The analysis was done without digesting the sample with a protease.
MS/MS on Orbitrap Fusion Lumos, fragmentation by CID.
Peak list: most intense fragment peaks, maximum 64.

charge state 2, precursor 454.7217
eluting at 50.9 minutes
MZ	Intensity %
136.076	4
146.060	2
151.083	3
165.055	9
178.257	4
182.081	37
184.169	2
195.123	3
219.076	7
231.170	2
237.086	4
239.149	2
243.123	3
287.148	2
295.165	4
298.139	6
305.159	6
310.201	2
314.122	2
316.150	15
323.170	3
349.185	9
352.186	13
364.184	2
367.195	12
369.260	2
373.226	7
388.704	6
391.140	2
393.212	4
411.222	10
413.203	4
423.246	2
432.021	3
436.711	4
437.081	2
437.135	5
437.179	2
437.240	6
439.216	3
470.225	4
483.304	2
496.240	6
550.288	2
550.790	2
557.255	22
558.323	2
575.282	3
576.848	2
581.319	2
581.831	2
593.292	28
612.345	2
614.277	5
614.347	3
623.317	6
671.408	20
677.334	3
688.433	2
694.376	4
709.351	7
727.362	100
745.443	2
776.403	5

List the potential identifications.
LSDPGSGLY (99%)

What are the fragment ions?
727.362 = b8, 182.081 = y1, 593.292 = y6, 557.255 = b6, 316.150 = b3, 352.186 = y3, 709.351 = b8-18, 298.139 = b3-18, 496.240 = y5, 614.277 = b7, 295.165 = y2, 136.076 = immonium Y, 413.203 = b4, 470.225 = b5, 439.216 = y4, 575.282 = y6-18